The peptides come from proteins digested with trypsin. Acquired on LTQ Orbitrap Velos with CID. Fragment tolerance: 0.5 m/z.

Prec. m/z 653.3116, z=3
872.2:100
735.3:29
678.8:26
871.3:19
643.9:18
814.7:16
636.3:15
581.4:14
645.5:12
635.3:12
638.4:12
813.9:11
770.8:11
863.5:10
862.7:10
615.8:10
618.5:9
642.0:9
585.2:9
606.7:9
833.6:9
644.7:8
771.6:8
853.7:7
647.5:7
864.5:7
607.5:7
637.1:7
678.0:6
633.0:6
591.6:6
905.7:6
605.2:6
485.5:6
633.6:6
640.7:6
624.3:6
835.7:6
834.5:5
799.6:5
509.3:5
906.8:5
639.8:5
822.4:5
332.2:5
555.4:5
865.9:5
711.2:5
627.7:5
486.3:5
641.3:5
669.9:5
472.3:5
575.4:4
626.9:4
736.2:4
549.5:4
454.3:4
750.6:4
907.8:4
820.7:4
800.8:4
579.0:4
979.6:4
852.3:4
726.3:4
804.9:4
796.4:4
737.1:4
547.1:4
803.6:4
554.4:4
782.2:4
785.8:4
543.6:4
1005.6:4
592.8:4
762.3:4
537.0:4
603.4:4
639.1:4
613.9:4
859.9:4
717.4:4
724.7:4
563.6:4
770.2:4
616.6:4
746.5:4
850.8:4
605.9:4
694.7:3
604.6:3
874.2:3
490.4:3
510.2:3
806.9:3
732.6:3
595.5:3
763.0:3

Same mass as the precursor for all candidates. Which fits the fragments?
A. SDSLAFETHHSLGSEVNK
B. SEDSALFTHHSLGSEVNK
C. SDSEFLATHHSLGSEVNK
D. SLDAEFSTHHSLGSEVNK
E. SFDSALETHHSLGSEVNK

Selected: B, SEDSALFTHHSLGSEVNK.

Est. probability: 0.99
Assignments: 735.3 (b(14)++ or y(13)++), 678.8 (y(12)++), 871.3 (y(16)++), 581.4 (y(16)+++), 813.9 (y(15)++), 770.8 (y(14)++), 585.2 (b(6)-H2O), 606.7 (b(11)++), 833.6 (y(8)), 834.5 (y(8) M+1)